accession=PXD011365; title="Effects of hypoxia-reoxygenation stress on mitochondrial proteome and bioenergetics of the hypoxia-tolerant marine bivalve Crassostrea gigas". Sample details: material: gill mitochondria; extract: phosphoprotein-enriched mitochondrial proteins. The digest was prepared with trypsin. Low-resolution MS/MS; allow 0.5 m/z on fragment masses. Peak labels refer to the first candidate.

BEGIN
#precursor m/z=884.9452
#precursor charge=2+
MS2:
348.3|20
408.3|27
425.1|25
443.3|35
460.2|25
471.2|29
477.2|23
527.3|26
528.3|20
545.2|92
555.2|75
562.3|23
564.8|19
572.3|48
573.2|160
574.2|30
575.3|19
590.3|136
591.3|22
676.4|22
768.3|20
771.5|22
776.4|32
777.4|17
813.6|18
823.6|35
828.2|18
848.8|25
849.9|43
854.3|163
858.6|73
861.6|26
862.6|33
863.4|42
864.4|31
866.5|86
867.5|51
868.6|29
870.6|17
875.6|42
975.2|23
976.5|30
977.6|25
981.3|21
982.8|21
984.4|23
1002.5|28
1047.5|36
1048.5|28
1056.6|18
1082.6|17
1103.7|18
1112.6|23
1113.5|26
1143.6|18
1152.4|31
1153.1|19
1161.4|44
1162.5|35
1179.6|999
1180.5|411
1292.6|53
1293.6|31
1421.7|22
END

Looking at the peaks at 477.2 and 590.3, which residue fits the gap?
Observed difference: 113.1. Matching residue: leucine or isoleucine (L/I). Residue mass: 113.1.

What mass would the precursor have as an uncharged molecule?
1767.876 Da [(m/z − 1.00728) × 2].

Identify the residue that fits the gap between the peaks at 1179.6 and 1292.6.
A gap of 113.0 fits leucine or isoleucine (L/I), residue mass 113.1.

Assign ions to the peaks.
348.3  y3 +SNK
676.4  y6 +TNI
981.3  y9 +GTF
1179.6  y11 +PT
1292.6  y12 +I
477.2  b5
590.3  b6 +I
1421.7  b14
443.3  y4-H2O
1161.4  y11-H2O
460.2  b5-NH3
572.3  b6-H2O
573.2  b6-NH3
562.3  a6
574.2  b6-NH3 M+1
591.3  b6 M+1
1180.5  y11 M+1
1293.6  y12 M+1

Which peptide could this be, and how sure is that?
GFSNAIPTGTFTNISNK (confidence 99%)

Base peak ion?
The ion y11 accounts for m/z 1179.6: the last 11 residues (PTGTFTNISNK), charge 1+.